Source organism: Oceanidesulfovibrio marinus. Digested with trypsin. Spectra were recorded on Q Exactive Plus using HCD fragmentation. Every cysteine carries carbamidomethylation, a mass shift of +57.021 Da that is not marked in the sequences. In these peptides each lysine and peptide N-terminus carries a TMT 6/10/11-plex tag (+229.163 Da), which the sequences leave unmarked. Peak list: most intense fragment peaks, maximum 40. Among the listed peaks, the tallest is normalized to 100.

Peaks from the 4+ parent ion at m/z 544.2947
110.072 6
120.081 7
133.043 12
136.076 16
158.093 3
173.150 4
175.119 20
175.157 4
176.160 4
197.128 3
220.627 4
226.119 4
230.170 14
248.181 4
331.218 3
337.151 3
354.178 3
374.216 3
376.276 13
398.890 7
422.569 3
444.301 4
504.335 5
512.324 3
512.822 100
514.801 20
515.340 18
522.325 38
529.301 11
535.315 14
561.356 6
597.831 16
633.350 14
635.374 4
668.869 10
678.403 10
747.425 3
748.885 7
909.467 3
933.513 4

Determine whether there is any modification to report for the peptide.
No reportable modification.

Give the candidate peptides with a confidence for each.
1. TLAYCAAHNRPNAEK (confidence 99%)

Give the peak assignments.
{"110.07": "imm H", "133.04": "imm C(cam)", "136.08": "imm Y", "230.17": "intact tag", "331.22": "b1", "376.28": "y1", "398.89": "y8^3", "422.57": "y9^3", "444.30": "b2", "515.34": "b3", "529.30": "y7^2", "597.83": "y8^2", "633.35": "y9^2", "668.87": "y10^2", "678.40": "b4", "748.89": "y11^2", "909.47": "b6"}